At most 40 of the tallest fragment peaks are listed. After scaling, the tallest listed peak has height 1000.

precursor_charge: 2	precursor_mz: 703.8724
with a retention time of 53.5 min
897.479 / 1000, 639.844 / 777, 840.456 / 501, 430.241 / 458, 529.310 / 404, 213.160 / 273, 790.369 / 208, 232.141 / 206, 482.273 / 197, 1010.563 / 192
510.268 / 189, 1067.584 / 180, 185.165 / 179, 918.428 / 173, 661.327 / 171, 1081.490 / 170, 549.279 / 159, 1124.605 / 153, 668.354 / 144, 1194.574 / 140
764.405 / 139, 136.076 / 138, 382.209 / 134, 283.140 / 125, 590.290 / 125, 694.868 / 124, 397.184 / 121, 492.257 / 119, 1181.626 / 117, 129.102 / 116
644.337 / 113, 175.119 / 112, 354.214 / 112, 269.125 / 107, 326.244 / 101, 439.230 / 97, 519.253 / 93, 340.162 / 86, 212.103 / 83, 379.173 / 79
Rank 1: AGPGGGLGPVDVPSAR - near certain
Modifications: none
Theoretical neutral mass: 1405.7314 Da
Intensity explained: 71%
Cleavages seen: 12 of 15
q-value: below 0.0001
Source protein: Zinc transporter (Slc30a5, A0A8C2QHT5)
Stretches of unproven order: P9-V10, P13-A15
Peak annotations:
897.479 / 1000 y9, 639.844 / 777 y14(2+), 840.456 / 501 y8, 430.241 / 458 y4, 529.310 / 404 y5, 213.160 / 273 unassigned, 790.369 / 208 unassigned, 232.141 / 206 unassigned, 482.273 / 197 a7, 1010.563 / 192 y10
510.268 / 189 b7, 1067.584 / 180 y11, 185.165 / 179 unassigned, 918.428 / 173 unassigned, 661.327 / 171 unassigned, 1081.490 / 170 unassigned, 549.279 / 159 b8-H2O, 1124.605 / 153 y12, 668.354 / 144 y15(2+), 1194.574 / 140 unassigned
764.405 / 139 unassigned, 136.076 / 138 unassigned, 382.209 / 134 internal PGGGL, 283.140 / 125 b4, 590.290 / 125 unassigned, 694.868 / 124 prec-H2O(2+), 397.184 / 121 b6, 492.257 / 119 b7-H2O, 1181.626 / 117 y13, 129.102 / 116 unassigned
644.337 / 113 y6, 175.119 / 112 y1, 354.214 / 112 unassigned, 269.125 / 107 internal GPGG, 326.244 / 101 unassigned, 439.230 / 97 internal PGGGLG, 519.253 / 93 unassigned, 340.162 / 86 b5, 212.103 / 83 internal GPG, 379.173 / 79 b6-H2O

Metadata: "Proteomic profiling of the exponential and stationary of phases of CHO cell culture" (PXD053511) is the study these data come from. The biological source of the sample is Cricetulus griseus. Sample details: strain: CHO-K1GS (non-antibody producing); material: cell pellet; medium: CD FortiCHO with 4 mM L-glutamine; treatment: cycloheximide before harvest; dose: 100 µg/ml for 5 min; time: 96 h (exponential phase). Digestion was done with trypsin. The instrument was Orbitrap Eclipse, and the fragmentation method was HCD.